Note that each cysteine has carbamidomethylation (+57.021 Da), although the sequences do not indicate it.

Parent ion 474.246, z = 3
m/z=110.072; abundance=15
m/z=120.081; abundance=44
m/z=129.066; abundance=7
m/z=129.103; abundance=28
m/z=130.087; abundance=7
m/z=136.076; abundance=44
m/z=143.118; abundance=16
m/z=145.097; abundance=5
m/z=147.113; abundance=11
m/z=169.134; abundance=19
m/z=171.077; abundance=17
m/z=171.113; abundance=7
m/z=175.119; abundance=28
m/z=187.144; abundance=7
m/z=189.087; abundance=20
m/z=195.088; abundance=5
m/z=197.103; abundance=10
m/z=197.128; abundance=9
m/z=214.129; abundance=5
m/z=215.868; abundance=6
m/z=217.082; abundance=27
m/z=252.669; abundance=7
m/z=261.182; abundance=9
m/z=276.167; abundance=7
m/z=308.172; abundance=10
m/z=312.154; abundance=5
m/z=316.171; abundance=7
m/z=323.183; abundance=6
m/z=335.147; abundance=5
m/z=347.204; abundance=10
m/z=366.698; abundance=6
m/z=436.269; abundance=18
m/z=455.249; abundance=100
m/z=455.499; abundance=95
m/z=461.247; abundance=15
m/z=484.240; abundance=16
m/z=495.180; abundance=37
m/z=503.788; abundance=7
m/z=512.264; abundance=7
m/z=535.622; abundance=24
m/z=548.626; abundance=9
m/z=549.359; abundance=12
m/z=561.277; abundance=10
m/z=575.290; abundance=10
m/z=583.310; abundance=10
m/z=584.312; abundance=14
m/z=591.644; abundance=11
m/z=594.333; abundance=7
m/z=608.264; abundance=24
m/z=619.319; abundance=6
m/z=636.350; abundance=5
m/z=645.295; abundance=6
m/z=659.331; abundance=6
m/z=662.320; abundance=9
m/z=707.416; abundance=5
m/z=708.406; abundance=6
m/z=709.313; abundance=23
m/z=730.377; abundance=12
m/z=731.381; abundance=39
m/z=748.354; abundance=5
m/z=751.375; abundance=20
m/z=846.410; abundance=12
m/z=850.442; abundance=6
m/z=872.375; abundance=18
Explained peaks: 175.119 is y1, 335.147 is y2, 495.180 is y3, 608.264 is y4, 709.313 is y5, 872.375 is y6, 323.183 is b3, 436.269 is b4, 110.072 is immonium H, 136.076 is immonium Y
Possible sequences:
  KGHLLYTLCCR - 50%
  KGHLIYTLCCR - 50%
Likely also present: AVHGFFTSNNATR/3 at m/z 474.57, with 171.113 is b2, 276.167 is y2, 308.172 is b3, 347.204 is y3, 461.247 is y4, 512.264 is b5, 575.290 is y5, 659.331 is b6, 662.320 is y6

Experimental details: Sample origin: Mus musculus. Experimental condition: genotype: wild type; health: healthy. Protein digestion was performed with trypsin. Instrument used: Q Exactive HF-X. Fragmentation used: HCD.